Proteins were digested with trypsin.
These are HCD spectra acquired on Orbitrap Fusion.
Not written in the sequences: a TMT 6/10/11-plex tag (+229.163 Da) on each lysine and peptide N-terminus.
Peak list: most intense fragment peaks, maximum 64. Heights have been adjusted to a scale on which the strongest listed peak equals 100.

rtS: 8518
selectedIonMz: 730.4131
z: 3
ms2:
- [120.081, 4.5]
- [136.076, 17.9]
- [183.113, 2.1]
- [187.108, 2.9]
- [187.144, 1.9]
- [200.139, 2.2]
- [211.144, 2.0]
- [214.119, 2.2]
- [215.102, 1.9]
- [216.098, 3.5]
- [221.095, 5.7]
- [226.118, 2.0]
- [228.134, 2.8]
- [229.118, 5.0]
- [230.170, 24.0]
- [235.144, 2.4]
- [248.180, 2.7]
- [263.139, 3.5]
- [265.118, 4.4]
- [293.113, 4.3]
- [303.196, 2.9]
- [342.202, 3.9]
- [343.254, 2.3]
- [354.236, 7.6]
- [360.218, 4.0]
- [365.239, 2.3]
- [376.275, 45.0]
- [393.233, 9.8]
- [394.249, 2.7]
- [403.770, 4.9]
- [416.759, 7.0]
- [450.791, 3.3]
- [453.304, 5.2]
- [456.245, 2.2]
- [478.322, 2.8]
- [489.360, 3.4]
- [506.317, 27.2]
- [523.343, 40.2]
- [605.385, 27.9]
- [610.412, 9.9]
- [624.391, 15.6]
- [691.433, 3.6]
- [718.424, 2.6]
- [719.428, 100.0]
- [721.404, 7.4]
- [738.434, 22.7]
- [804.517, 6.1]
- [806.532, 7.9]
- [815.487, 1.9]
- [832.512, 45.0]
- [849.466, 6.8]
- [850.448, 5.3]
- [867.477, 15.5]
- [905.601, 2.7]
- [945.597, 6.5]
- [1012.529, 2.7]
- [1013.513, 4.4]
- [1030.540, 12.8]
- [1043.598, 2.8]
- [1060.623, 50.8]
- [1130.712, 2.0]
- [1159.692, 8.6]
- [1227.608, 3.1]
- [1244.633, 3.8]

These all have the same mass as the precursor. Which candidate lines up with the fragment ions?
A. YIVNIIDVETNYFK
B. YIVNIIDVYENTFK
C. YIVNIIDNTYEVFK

B, that is, YIVNIIDVYENTFK. Match counts for b and y ions: 12 for A, 15 for B and 10 for C.

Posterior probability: 99%
Fragment matches:
ion	m/z
imm F	120.081
imm Y	136.076
internal-DV-CO	187.108
internal-NI-CO	200.139
internal-VN	214.119
internal-DV	215.102
internal-NT	216.098
internal-NI	228.134
internal-ID	229.118
tag ion	230.170
internal-VY-CO	235.144
internal-VY	263.139
internal-YE-CO	265.118
internal-YE	293.113
internal-IID	342.202
a1	365.239
y1	376.275
b1	393.233
internal-NIID	456.245
a2	478.322
b2	506.317
y2	523.343
b3	605.385
y3	624.391
a4	691.433
b4	719.428
y4-NH3	721.404
y4	738.434
a5	804.517
b5-NH3	815.487
b5	832.512
y5-H2O	849.466
y5-NH3	850.448
y5	867.477
b6	945.597
y6-H2O	1012.529
y6-NH3	1013.513
y6	1030.540
b7-NH3	1043.598
b7	1060.623
b8	1159.692
y8-NH3	1227.608
y8	1244.633